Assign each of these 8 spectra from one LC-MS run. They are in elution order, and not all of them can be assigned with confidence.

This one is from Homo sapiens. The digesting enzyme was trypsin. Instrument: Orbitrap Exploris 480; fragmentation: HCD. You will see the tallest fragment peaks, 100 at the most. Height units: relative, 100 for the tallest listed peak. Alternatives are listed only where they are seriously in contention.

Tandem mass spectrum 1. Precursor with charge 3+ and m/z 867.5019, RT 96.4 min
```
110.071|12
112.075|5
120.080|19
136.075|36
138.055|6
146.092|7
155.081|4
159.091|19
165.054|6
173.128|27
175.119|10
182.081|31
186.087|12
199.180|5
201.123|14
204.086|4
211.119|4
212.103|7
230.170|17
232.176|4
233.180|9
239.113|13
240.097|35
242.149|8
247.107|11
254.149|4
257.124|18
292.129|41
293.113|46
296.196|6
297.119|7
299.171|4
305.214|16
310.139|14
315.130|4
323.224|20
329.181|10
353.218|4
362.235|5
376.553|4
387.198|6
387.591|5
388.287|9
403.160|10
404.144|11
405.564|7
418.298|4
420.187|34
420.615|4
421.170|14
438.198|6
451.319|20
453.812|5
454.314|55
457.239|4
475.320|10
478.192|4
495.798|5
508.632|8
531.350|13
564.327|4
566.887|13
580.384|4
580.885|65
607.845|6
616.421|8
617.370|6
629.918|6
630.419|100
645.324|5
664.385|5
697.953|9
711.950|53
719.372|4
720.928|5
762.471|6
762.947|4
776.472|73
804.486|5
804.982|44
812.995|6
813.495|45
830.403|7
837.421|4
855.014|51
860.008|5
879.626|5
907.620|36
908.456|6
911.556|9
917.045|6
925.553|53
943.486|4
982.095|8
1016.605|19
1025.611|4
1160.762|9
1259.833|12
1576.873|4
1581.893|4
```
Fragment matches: 136.075 -> Y immonium; 155.081 -> internal-PG; 173.128 -> internal-IS-CO; 182.081 -> y1; 186.087 -> internal-GQ; 201.123 -> internal-IS; 242.149 -> internal-QL; 254.149 -> internal-PGV; 257.124 -> internal-QQ; 292.129 -> y2-H2O; 293.113 -> y2-NH3; 297.119 -> internal-EGQ-H2O; 299.171 -> internal-GQL; 305.214 -> tag ion; 310.139 -> y2; 315.130 -> internal-EGQ; 329.181 -> internal-SIQ; 353.218 -> internal-PGVV; 362.235 -> b1; 420.187 -> y3-H2O; 421.170 -> y3-NH3; 438.198 -> y3; 454.314 -> b3²⁺; 457.239 -> internal-SIQQ; 475.320 -> b2; 478.192 -> internal-YEGQ; 531.350 -> b5²⁺; 580.885 -> b6²⁺; 630.419 -> b7²⁺; 645.324 -> internal-PGVVYE; 711.950 -> b8²⁺; 776.472 -> b9²⁺; 804.982 -> b10²⁺; 860.008 -> b11-H2O²⁺; 879.626 -> a3; 907.620 -> b3; 917.045 -> b12-NH3²⁺; 925.553 -> b12²⁺; 982.095 -> b13²⁺; 1016.605 -> b14-H2O²⁺; 1025.611 -> b14²⁺; 1160.762 -> b6; 1259.833 -> b7
Candidates:
#1 (+304.21)-GLK(+304.21)PGVVYEGQLISIQQY | almost certain, 99%
Calculated mass: 2599.4871 Da
Bond coverage: 15 of 17
Cleavage: one end was not made by the enzyme
Order not shown by the fragments: P4-G5, Q11-L12

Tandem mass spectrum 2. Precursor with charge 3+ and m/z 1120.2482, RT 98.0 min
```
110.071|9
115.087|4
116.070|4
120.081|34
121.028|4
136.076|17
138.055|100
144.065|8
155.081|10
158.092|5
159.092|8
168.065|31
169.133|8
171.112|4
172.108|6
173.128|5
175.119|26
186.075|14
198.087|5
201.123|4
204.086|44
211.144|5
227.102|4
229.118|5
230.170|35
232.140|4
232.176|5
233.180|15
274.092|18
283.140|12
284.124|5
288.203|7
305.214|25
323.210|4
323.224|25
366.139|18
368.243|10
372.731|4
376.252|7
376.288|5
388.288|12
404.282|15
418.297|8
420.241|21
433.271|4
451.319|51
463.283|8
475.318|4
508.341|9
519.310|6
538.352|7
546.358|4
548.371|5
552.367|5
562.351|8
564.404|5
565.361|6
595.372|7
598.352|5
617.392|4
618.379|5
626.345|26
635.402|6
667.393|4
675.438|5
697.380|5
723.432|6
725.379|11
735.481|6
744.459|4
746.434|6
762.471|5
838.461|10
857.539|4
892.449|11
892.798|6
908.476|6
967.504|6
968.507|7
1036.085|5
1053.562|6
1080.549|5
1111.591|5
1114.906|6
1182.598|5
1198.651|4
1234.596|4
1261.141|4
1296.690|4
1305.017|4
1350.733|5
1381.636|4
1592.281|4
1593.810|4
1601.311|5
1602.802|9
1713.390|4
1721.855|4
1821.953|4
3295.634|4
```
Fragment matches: 120.081 -> F immonium; 305.214 -> tag ion; 368.243 -> y3²⁺; 420.241 -> b1; 451.319 -> y1; 562.351 -> y2-NH3; 626.345 -> a3; 697.380 -> a4; 725.379 -> b4; 735.481 -> y3; 838.461 -> b5; 967.504 -> b6; 968.507 -> y13²⁺; 1080.549 -> y15-NH3²⁺; 1182.598 -> b8; 1261.141 -> y18²⁺
Candidates:
#1 (+304.21)-DFSALESQLQDTQELLQEEN(+0.98)RQK(+304.21) | less likely, 35%
#2 (+304.21)-DFSALESQLQDTQ(+0.98)ELLQEENRQK(+304.21) | less likely, 10%
#3 (+304.21)-DFSALESQLQDTQELLQ(+0.98)EENRQK(+304.21) | less likely, 10%
#4 (+304.21)-DFSALESQLQDTQELLQEENRQK(+304.21) with an M+1 precursor | less likely, 10%

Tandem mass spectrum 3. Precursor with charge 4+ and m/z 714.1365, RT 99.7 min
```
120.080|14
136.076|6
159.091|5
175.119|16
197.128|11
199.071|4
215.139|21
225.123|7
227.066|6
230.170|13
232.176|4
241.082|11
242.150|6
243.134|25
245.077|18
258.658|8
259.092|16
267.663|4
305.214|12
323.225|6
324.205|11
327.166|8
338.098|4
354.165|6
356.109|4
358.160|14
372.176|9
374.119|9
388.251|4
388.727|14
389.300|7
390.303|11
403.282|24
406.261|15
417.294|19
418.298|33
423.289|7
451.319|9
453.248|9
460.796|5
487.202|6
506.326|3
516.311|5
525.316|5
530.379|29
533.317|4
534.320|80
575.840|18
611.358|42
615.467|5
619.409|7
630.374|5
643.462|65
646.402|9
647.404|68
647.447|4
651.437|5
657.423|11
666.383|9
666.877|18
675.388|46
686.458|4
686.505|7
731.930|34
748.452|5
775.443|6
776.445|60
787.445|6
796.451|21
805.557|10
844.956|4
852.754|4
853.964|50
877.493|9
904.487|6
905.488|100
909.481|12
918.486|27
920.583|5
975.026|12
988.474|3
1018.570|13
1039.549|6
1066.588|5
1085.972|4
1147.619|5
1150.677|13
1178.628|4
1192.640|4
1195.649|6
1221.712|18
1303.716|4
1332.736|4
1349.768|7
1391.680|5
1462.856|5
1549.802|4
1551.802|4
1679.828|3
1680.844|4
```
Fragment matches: 215.139 -> internal-LE-CO; 225.123 -> internal-LE-H2O; 227.066 -> internal-ED-H2O; 241.082 -> internal-EE-H2O; 242.150 -> internal-QL; 243.134 -> internal-LE; 245.077 -> internal-ED; 259.092 -> internal-EE; 305.214 -> tag ion; 354.165 -> internal-LEE-H2O; 356.109 -> internal-EDE-H2O; 358.160 -> internal-LED; 372.176 -> internal-LEE; 374.119 -> internal-EDE; 403.282 -> y4²⁺; 406.261 -> b1; 460.796 -> y5²⁺; 487.202 -> internal-ELED; 506.326 -> a2; 516.311 -> b2-H2O; 525.316 -> y6²⁺; 534.320 -> b2; 575.840 -> y7²⁺; 611.358 -> y8²⁺; 619.409 -> a3; 630.374 -> b3-NH3; 647.404 -> b3; 666.383 -> y9-H2O²⁺; 666.877 -> y9-NH3²⁺; 675.388 -> y9²⁺; 731.930 -> y10²⁺; 748.452 -> a4; 776.445 -> b4; 787.445 -> y11-H2O²⁺; 796.451 -> y11²⁺; 805.557 -> y4; 844.956 -> y12-H2O²⁺; 853.964 -> y12²⁺; 877.493 -> a5; 905.488 -> b5; 909.481 -> y13-H2O²⁺; 918.486 -> y13²⁺; 920.583 -> y5; 975.026 -> y14²⁺; 1018.570 -> b6; 1039.549 -> y15²⁺; 1147.619 -> b7; 1150.677 -> y7; 1221.712 -> y8; 1332.736 -> y9-NH3; 1349.768 -> y9; 1391.680 -> b9; 1462.856 -> y10
Candidates:
#1 (+304.21)-TQLEELEDELQATEDAK(+304.21)LR(+14.02) | less likely, 25%
#2 (+304.21)-TQLEELEDELQATED(+14.02)AK(+304.21)LR | less likely, 15%

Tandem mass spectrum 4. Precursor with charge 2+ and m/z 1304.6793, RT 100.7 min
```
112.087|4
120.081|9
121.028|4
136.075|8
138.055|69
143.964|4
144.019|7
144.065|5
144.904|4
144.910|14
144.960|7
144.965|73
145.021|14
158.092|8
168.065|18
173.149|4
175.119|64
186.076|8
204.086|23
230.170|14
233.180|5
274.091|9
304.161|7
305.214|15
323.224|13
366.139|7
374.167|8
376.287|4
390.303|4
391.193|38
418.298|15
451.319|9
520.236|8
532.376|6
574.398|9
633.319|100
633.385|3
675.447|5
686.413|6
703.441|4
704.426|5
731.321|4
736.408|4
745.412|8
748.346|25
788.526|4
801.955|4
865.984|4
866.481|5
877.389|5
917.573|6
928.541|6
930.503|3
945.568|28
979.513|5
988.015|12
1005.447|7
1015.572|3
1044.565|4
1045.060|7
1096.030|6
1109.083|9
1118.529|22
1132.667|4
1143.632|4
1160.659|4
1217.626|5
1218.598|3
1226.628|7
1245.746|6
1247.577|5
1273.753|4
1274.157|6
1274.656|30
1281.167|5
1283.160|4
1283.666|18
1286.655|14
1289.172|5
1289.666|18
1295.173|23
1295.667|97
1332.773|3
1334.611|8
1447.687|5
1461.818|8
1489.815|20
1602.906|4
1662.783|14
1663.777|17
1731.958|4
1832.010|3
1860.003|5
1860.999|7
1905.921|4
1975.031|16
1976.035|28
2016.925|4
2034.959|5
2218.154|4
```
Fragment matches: 112.087 -> R-NH3 immonium; 158.092 -> y1-NH3; 175.119 -> y1; 304.161 -> y2; 305.214 -> tag ion; 374.167 -> y3-NH3; 390.303 -> a1; 391.193 -> y3; 418.298 -> b1; 520.236 -> y4; 574.398 -> b2; 633.319 -> y5; 675.447 -> a3; 686.413 -> b3-NH3; 703.441 -> b3; 731.321 -> y6-NH3; 736.408 -> b10-H2O²⁺; 745.412 -> b10²⁺; 748.346 -> y6; 801.955 -> b11²⁺; 865.984 -> b12²⁺; 866.481 -> b12²⁺ isotope; 877.389 -> y7; 917.573 -> a5; 928.541 -> b5-NH3; 930.503 -> b13²⁺; 945.568 -> b5; 979.513 -> b14-NH3²⁺; 988.015 -> b14²⁺; 1005.447 -> y8; 1015.572 -> b6-NH3; 1044.565 -> b15²⁺; 1045.060 -> b15²⁺ isotope; 1109.083 -> b16²⁺; 1118.529 -> y9; 1132.667 -> a7; 1143.632 -> b7-NH3; 1160.659 -> b7; 1245.746 -> a8; 1247.577 -> y10; 1273.753 -> b8; 1295.173 -> prec-H2O²⁺; 1295.667 -> prec-NH3²⁺; 1334.611 -> y11; 1447.687 -> y12; 1461.818 -> a10; 1489.815 -> b10; 1602.906 -> b11; 1662.783 -> y14; 1663.777 -> y14 isotope; 1832.010 -> a13; 1860.003 -> b13; 1860.999 -> b13 isotope; 1975.031 -> b14; 1976.035 -> b14 isotope; 2016.925 -> y17-NH3
Candidates:
#1 (+304.21)-IRELESQISELQEDLESER with an M+1 precursor | almost certain, 99%
Calculated mass: 2606.3360 Da
Bond coverage: 16 of 18
Order not shown by the fragments: L4-E5, S6-Q7

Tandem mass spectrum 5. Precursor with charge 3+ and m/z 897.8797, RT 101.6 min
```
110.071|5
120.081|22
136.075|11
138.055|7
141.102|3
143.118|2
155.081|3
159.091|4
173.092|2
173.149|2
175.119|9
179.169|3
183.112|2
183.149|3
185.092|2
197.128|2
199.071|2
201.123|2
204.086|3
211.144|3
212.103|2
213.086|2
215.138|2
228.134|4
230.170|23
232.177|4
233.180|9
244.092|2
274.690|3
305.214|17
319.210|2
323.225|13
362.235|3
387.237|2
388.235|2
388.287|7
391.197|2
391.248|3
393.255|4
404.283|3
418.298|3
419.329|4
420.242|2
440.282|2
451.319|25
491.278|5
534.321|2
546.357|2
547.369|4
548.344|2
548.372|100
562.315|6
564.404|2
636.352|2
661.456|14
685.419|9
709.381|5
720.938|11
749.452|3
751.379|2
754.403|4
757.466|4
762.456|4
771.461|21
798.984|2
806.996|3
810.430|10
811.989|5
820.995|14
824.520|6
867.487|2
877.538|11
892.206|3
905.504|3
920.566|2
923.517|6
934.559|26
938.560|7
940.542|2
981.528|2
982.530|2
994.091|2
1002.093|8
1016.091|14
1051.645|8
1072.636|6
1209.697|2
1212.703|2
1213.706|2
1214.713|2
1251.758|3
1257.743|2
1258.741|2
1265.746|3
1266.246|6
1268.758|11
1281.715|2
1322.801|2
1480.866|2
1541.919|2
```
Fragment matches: nothing assigned
Candidates: no confident match

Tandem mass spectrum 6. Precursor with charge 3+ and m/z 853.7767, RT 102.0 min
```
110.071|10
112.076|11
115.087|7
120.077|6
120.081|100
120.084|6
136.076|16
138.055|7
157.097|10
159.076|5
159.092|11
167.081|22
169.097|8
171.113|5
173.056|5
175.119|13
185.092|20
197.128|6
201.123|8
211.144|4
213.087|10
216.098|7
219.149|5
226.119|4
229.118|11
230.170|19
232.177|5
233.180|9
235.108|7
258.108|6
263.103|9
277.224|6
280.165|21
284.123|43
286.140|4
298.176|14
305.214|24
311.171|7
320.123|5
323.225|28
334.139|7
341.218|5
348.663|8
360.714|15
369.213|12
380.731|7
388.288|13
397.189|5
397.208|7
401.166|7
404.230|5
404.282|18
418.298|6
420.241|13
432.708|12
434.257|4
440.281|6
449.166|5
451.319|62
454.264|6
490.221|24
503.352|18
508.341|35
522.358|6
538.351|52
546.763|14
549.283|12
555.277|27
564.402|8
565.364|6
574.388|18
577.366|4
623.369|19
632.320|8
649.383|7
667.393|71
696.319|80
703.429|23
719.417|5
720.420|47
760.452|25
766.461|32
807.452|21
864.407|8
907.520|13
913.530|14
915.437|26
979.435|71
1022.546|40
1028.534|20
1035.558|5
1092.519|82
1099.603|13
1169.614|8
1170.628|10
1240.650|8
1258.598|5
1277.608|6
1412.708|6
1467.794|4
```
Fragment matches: 120.081 -> F immonium; 258.108 -> internal-AAD; 280.165 -> internal-LPS-H2O; 284.123 -> internal-PAD; 298.176 -> internal-LPS; 305.214 -> tag ion; 334.139 -> internal-ADF; 369.213 -> internal-PSLA; 397.208 -> internal-PADL; 420.241 -> b1; 451.319 -> y1; 538.351 -> y2; 549.283 -> b2; 555.277 -> internal-PSLAAD; 632.320 -> b3-CH4SO; 649.383 -> y3-H2O; 667.393 -> y3; 696.319 -> b3; 766.461 -> y4; 864.407 -> b5; 913.530 -> y5; 915.437 -> b6-CH4SO; 979.435 -> b6; 1092.519 -> b7; 1099.603 -> y7; 1170.628 -> y8; 1258.598 -> b9-H2O; 1467.794 -> y11
Candidates:
#1 (+304.21)-DEM(+15.99)PADLPSLAADFVESK(+304.21) | almost certain, 99%
Calculated mass: 2558.3071 Da
Bond coverage: 13 of 17
Cleavage: one end was not made by the enzyme
Order not shown by the fragments: P4-A5, P8-L10, A12-D13

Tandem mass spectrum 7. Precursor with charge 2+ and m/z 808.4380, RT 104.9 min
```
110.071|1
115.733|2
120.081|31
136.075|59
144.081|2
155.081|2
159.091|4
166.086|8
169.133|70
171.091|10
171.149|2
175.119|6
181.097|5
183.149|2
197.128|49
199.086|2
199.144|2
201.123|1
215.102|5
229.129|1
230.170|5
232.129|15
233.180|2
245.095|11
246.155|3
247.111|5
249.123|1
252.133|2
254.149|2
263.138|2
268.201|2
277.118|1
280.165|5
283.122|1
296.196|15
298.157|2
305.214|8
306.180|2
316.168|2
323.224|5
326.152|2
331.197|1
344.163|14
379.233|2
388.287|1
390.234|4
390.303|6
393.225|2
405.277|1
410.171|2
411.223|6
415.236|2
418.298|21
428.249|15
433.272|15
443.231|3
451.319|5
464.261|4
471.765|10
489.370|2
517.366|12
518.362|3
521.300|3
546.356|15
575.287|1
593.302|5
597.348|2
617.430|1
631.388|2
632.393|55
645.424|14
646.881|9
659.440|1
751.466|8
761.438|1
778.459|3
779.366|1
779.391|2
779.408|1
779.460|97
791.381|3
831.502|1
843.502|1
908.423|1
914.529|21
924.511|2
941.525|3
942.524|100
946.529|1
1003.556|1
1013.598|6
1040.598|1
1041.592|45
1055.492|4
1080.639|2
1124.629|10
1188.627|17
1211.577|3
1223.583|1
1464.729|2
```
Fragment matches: 120.081 -> F immonium; 136.075 -> Y immonium; 169.133 -> internal-PV-CO; 171.149 -> internal-VV-CO; 197.128 -> internal-PV; 199.144 -> internal-VV; 215.102 -> y2-NH3; 232.129 -> y2; 245.095 -> internal-M(+15.99)P; 247.111 -> internal-VM(+15.99); 263.138 -> internal-YV; 296.196 -> internal-PVV; 305.214 -> tag ion; 331.197 -> y3; 344.163 -> internal-VM(+15.99)P; 390.303 -> a1; 410.171 -> internal-YVM(+15.99); 411.223 -> y4-NH3; 418.298 -> b1; 428.249 -> y4; 443.231 -> internal-VM(+15.99)PV; 489.370 -> a2; 517.366 -> b2; 575.287 -> y5; 632.393 -> b3; 751.466 -> a4; 779.460 -> b4; 914.529 -> a5; 924.511 -> b5-H2O; 942.524 -> b5; 1013.598 -> a6; 1041.592 -> b6; 1124.629 -> b7-CH4SO; 1188.627 -> b7
Candidates:
#1 (+304.21)-LVDFYVM(+15.99)PVVN | almost certain, 99%
Calculated mass: 1614.8652 Da
Bond coverage: 9 of 10
Cleavage: one end was not made by the enzyme
Order not shown by the fragments: V10-N11

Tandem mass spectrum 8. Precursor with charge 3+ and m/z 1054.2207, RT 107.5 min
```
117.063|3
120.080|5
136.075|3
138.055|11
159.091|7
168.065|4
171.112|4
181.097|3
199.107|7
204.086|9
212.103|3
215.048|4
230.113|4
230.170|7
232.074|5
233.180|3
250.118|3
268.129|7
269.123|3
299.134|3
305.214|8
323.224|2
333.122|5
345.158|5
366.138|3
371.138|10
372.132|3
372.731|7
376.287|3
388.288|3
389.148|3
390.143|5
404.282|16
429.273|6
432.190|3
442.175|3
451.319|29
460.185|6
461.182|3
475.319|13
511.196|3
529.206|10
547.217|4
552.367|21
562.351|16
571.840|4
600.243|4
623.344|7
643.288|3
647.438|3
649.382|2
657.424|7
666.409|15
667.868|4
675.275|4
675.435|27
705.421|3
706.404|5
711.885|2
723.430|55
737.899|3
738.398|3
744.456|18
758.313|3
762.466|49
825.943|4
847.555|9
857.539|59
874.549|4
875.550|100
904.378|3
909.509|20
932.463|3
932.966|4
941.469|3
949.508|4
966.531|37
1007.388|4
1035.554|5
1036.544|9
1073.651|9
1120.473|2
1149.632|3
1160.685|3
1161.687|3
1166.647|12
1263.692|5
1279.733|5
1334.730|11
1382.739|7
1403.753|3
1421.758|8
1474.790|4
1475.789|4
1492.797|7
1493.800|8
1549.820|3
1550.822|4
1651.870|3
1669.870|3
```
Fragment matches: 159.091 -> W immonium; 171.112 -> internal-PT-CO; 181.097 -> internal-PT-H2O; 199.107 -> internal-PT; 212.103 -> internal-TQ-H2O; 230.113 -> internal-TQ; 232.074 -> internal-QC; 305.214 -> tag ion; 333.122 -> internal-TQC; 345.158 -> internal-QCL; 376.287 -> a1; 389.148 -> internal-PTSC; 390.143 -> internal-GTQC; 404.282 -> b1; 451.319 -> y1; 460.185 -> internal-PTSCA; 475.319 -> b2; 547.217 -> internal-PTSCAS; 552.367 -> y2; 562.351 -> b3; 647.438 -> a4; 649.382 -> y3-NH3; 657.424 -> b4-H2O; 666.409 -> y3; 675.435 -> b4; 705.421 -> y4-H2O; 706.404 -> y4-NH3; 723.430 -> y4; 744.456 -> b5-H2O; 762.466 -> b5; 847.555 -> a6; 857.539 -> b6-H2O; 875.550 -> b6; 909.509 -> y5; 966.531 -> y6; 1035.554 -> y7-H2O; 1036.544 -> y7-NH3; 1073.651 -> b8; 1160.685 -> b9; 1161.687 -> b9 isotope; 1166.647 -> y8; 1263.692 -> b10; 1279.733 -> y9; 1334.730 -> b11; 1382.739 -> y10; 1403.753 -> b12-H2O; 1421.758 -> b12; 1474.790 -> b13-H2O; 1475.789 -> b13-H2O isotope; 1492.797 -> b13; 1493.800 -> b13 isotope; 1549.820 -> b14; 1550.822 -> b14 isotope
Candidates:
#1 (+304.21)-VASISLPTSCASAGTQCLISGWGNTK(+304.21) | almost certain, 99%
Calculated mass: 3159.6554 Da
Bond coverage: 22 of 25
Order not shown by the fragments: P7-T8, T15-Q16, I19-S20